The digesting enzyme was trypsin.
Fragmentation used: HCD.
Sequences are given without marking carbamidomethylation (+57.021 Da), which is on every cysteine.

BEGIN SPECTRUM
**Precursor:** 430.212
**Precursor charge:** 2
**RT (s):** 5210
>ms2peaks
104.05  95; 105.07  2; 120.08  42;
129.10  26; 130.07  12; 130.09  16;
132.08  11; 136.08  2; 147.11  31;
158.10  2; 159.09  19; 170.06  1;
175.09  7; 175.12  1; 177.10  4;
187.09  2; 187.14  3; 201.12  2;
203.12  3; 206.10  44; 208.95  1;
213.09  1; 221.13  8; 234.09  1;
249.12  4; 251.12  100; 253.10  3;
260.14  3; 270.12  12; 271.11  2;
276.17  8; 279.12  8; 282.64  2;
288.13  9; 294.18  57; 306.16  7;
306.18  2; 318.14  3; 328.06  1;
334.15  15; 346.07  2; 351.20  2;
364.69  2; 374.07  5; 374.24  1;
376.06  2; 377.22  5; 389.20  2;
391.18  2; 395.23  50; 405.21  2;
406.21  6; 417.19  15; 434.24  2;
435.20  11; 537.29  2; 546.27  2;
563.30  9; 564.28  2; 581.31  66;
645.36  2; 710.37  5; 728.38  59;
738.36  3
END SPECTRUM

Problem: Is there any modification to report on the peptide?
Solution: None to report.

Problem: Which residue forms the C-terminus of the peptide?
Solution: Residue: lysine (K).

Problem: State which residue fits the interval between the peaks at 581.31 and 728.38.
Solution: They sit 147.07 apart, and that matches phenylalanine (F) (residue mass 147.07).

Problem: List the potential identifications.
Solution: MFWTFK
Conf.: confident, 99%

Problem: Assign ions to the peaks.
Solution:
104.05 → imm(M)
120.08 → imm(F)
129.10 → y1-H2O
130.09 → y1-NH3
147.11 → y1
159.09 → imm(W)
221.13 → TF-CO internal
249.12 → TF internal
251.12 → a2
260.14 → WT-CO internal
270.12 → WT-H2O internal
276.17 → y2-H2O
279.12 → b2
282.64 → y4-NH3++
288.13 → WT internal
294.18 → y2
306.16 → FW-CO internal
334.15 → FW internal
364.69 → y5++
377.22 → y3-H2O
395.23 → y3
417.19 → FWT-H2O internal
435.20 → FWT internal
563.30 → y4-H2O
564.28 → y4-NH3
581.31 → y4
710.37 → y5-H2O
728.38 → y5

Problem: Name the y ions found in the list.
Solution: y1, y2, y3, y4 and y5.

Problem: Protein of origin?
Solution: Ceramide synthase 3 (CERS3, Q8IU89), residues 1 to 6.

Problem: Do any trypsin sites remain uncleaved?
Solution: Zero.